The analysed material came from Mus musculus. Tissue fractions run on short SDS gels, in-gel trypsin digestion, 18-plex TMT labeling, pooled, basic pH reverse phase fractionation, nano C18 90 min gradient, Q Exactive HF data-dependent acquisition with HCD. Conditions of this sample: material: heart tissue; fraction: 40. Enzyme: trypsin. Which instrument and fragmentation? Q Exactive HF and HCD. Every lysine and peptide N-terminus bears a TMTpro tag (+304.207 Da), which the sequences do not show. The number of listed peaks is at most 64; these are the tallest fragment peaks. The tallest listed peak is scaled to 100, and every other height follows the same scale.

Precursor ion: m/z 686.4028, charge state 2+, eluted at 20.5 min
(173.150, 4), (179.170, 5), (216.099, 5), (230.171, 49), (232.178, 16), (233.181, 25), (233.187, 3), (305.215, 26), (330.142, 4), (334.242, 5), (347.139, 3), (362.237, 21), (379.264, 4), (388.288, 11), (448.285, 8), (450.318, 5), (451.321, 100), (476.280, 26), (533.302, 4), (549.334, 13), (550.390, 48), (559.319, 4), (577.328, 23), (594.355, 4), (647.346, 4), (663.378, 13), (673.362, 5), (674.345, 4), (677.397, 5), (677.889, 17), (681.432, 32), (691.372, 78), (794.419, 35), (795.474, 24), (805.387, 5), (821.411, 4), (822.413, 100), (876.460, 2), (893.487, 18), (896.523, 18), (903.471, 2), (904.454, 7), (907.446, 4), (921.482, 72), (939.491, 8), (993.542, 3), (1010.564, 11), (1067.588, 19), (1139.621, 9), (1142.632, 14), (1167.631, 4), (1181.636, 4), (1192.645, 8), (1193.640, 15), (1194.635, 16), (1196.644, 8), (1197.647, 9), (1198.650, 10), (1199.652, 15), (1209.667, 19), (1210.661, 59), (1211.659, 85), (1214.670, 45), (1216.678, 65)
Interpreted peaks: [(451.321, "y1"), (550.390, "y2"), (681.432, "y3"), (795.474, "y4"), (896.523, "y5"), (1010.564, "y6"), (362.237, "b1"), (476.280, "b2"), (577.328, "b3"), (691.372, "b4"), (822.413, "b5"), (921.482, "b6"), (993.542, "y6-17"), (559.319, "b3-18"), (673.362, "b4-18"), (674.345, "b4-17"), (805.387, "b5-17"), (903.471, "b6-18"), (904.454, "b6-17"), (334.242, "a1"), (448.285, "a2"), (549.334, "a3"), (663.378, "a4"), (794.419, "a5"), (893.487, "a6"), (677.397, "parent-18^2"), (677.889, "parent-17^2"), (216.099, "internal-NT"), (330.142, "internal-NTN"), (347.139, "internal-TNM"), (305.215, "tag ion")]
Leading candidate: GNTNMVK
Confidence: 0.99
Mods: only the fixed ones | Explained intensity: 57% | Bonds covered: 6 of 6 | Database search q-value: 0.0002 | Protein: Ankyrin-2 (Ank2, Q8C8R3) | Observed mass: 1370.791 Da | Order taken from the database: none